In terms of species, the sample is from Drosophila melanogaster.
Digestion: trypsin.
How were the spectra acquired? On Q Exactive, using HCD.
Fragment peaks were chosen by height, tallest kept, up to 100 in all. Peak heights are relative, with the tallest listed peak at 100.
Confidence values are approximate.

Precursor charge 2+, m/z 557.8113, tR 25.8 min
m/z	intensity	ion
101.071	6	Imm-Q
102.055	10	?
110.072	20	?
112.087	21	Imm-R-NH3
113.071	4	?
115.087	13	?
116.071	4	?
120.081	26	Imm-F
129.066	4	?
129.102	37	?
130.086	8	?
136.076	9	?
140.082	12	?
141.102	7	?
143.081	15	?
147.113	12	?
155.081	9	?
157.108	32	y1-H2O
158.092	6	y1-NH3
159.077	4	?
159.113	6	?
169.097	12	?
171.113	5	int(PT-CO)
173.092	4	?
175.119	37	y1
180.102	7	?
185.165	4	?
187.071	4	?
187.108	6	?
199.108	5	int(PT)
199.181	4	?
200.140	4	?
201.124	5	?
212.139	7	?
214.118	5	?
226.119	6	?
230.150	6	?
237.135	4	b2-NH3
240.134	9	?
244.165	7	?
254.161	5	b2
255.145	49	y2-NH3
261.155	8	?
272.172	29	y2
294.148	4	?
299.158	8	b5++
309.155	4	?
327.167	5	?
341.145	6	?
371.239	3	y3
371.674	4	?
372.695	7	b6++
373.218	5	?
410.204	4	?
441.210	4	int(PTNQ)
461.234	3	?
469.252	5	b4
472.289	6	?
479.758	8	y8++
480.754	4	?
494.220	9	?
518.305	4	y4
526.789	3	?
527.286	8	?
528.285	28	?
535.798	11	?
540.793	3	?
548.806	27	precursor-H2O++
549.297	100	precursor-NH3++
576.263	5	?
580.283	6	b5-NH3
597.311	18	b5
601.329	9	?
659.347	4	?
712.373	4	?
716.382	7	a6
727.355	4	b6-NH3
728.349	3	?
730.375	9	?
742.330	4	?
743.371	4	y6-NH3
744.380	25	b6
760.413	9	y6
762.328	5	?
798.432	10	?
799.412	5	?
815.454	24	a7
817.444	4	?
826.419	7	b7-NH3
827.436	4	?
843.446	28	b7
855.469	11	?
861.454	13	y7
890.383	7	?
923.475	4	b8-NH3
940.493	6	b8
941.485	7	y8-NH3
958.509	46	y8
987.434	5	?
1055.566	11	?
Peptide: RPTNQFVPR
Assignment confidence: almost certain, 99%
Calculated mass: 1113.6043 Da
Precursor mass error: +3.3 ppm
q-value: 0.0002
Order not shown by the fragments: none